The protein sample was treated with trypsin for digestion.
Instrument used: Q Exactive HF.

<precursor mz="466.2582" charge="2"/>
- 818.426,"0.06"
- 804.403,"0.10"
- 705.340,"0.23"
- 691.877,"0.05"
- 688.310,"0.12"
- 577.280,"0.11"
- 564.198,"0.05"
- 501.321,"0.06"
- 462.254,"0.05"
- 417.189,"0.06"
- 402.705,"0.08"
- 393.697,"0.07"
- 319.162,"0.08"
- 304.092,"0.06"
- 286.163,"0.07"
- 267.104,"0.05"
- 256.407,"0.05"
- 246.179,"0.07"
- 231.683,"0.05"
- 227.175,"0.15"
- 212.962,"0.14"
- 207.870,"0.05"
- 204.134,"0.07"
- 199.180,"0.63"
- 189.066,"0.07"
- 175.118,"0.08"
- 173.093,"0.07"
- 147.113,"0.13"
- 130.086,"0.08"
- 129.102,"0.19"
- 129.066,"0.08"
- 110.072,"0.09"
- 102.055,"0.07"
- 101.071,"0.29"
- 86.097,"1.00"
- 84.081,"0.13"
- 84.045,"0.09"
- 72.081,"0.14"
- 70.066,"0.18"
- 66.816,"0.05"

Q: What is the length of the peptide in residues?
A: 8 residues in total.

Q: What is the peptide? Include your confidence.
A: {"LLQDSEVK": "very high"}

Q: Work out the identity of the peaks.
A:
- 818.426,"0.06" y7
- 804.403,"0.10" unknown
- 705.340,"0.23" y6
- 691.877,"0.05" unknown
- 688.310,"0.12" y6-NH3
- 577.280,"0.11" y5
- 564.198,"0.05" unknown
- 501.321,"0.06" unknown
- 462.254,"0.05" y4
- 417.189,"0.06" unknown
- 402.705,"0.08" unknown
- 393.697,"0.07" unknown
- 319.162,"0.08" unknown
- 304.092,"0.06" unknown
- 286.163,"0.07" unknown
- 267.104,"0.05" unknown
- 256.407,"0.05" unknown
- 246.179,"0.07" y2
- 231.683,"0.05" unknown
- 227.175,"0.15" b2
- 212.962,"0.14" unknown
- 207.870,"0.05" unknown
- 204.134,"0.07" unknown
- 199.180,"0.63" a2
- 189.066,"0.07" unknown
- 175.118,"0.08" unknown
- 173.093,"0.07" unknown
- 147.113,"0.13" y1
- 130.086,"0.08" y1-NH3
- 129.102,"0.19" y1-H2O
- 129.066,"0.08" unknown
- 110.072,"0.09" unknown
- 102.055,"0.07" immonium E
- 101.071,"0.29" immonium Q
- 86.097,"1.00" immonium L/I
- 84.081,"0.13" immonium K-NH3
- 84.045,"0.09" immonium E-H2O
- 72.081,"0.14" immonium V
- 70.066,"0.18" unknown
- 66.816,"0.05" unknown

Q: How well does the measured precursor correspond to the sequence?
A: Expected m/z 466.2584; deviation -0.4 ppm.

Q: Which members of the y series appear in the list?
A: y1, y2, y4, y5, y6 and y7.